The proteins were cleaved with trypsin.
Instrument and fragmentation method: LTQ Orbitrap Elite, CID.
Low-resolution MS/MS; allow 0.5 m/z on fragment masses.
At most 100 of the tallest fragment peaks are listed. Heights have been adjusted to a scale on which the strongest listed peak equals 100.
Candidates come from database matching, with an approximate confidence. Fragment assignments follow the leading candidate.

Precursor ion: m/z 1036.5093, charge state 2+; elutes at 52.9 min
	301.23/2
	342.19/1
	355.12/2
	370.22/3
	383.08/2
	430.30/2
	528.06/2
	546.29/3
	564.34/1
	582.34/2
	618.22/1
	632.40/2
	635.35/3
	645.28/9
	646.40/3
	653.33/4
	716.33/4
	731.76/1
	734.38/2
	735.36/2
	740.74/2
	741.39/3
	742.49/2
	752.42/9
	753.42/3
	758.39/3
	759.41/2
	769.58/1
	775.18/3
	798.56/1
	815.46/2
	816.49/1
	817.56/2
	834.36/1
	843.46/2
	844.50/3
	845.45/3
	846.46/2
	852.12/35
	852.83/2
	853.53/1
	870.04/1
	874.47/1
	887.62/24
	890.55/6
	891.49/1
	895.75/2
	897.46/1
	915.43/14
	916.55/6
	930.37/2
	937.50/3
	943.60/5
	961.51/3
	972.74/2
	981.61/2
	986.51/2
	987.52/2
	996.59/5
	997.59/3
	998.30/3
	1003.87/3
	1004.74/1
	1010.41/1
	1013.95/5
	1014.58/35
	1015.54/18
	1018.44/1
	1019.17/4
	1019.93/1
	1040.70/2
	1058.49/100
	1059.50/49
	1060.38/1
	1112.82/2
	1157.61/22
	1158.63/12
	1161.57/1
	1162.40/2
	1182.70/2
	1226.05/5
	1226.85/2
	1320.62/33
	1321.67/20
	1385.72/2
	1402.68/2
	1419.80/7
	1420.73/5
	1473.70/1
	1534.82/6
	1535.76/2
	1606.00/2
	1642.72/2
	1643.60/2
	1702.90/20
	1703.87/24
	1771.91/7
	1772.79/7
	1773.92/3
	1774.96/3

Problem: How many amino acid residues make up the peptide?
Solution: 22 residues in total.

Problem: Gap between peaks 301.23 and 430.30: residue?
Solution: The spacing comes out at 129.07. That corresponds to glutamate (E), residue mass 129.04.

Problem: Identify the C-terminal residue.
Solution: Lysine, written K.

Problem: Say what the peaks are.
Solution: {"301.23": "y3 +PGK", "430.30": "y4 +E", "890.55": "y9", "961.51": "y10 +A", "1058.49": "y11 +P", "775.18": "y15++", "1702.90": "y17 +PG", "852.12": "y17++", "887.62": "y18++ +A", "972.74": "y20++ +AV", "370.22": "b5", "1014.58": "b11", "1182.70": "b13 +PA", "1642.72": "b18", "1771.91": "b19 +E", "943.60": "y10-H2O", "996.59": "b11-H2O", "891.49": "y9 M+1", "1015.54": "b11 M+1", "1059.50": "y11 M+1", "1643.60": "b18 M+1", "1703.87": "y17 M+1", "1772.79": "b19 M+1"}

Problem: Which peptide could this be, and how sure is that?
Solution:
1. AGAVAPGDVYIPAGNTGMEPGK, 98%

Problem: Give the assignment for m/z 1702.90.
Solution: That's y17 at m/z 1702.90, in other words the last 17 residues (PGDVYIPAGNTGMEPGK), charge 1+.

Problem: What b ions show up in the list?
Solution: b5, b11, b13, b18 and b19.

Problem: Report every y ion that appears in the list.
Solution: y3, y4, y9, y10, y11, y15, y17, y18 and y20.